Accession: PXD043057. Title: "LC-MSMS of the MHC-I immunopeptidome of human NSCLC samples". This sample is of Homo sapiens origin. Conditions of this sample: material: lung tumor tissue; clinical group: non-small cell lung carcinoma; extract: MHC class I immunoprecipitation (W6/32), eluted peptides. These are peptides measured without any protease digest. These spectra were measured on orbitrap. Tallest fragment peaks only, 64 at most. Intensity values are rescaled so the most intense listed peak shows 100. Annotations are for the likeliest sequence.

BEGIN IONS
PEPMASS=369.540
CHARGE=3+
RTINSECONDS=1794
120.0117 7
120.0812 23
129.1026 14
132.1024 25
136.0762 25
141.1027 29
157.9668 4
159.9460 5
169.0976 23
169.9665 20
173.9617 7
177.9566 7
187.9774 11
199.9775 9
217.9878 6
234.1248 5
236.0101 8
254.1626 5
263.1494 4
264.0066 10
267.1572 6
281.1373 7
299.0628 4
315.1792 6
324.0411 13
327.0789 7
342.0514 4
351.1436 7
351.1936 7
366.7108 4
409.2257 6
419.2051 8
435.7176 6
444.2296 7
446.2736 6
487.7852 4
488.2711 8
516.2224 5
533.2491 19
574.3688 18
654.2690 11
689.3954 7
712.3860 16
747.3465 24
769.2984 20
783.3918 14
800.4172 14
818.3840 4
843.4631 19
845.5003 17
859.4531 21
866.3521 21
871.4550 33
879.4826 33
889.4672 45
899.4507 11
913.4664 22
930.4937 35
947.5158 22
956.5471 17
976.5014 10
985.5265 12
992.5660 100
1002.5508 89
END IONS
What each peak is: Imm-F at 120.0812 | y1 at 132.1024 | a2 at 234.1248 | RSA internal at 315.1792 | b6²⁺ at 409.2257 | FRD internal at 419.2051 | b7-NH3²⁺ at 444.2296 | y4 at 446.2736 | y8-H2O²⁺ at 487.7852 | y8-NH3²⁺ at 488.2711 | b4-NH3 at 516.2224 | b4 at 533.2491 | y5 at 574.3688 | y6 at 689.3954 | b6-NH3 at 800.4172 | y7 at 845.5003 | y8 at 992.5660
Best candidate: NFRDKRSAL
ID confidence: 0.99
Lower-ranked matches: none in contention
Elemental formula: C47H79N17O14 | Calculated mass: 1105.5992 Da | Intensity explained: 27% | Bonds covered: 7 of 8 | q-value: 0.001 | Order not fixed by the main ion series: S7-A8